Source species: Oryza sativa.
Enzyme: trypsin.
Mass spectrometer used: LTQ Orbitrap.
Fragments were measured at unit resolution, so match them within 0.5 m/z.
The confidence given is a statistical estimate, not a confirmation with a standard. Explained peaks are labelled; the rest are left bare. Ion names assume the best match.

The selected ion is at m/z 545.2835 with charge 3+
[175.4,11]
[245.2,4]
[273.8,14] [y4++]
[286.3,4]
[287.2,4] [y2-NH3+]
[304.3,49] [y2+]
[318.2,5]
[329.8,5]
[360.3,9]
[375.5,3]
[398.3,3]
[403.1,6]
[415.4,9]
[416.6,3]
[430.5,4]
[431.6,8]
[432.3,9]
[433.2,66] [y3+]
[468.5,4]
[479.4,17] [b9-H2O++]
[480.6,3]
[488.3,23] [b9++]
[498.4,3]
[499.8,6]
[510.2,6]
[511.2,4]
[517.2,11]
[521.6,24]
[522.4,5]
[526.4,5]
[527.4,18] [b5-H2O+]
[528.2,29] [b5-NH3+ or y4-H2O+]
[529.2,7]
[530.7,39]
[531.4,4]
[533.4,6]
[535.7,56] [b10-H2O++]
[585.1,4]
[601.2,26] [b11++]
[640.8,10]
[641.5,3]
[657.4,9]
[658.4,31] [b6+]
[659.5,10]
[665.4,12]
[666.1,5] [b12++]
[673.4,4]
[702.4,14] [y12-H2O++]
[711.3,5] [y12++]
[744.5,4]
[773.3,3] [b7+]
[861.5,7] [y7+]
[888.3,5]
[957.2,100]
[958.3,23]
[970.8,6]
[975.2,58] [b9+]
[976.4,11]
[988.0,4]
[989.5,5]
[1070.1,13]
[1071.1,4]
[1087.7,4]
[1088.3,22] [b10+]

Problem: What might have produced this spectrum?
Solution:
- VLNFAIDDSILEER | confident

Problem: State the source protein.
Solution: Adenylate kinase 4 (ADK-B, Q08480), residues 140 to 153.

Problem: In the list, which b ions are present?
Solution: b6, b7, b9, b10, b11 and b12.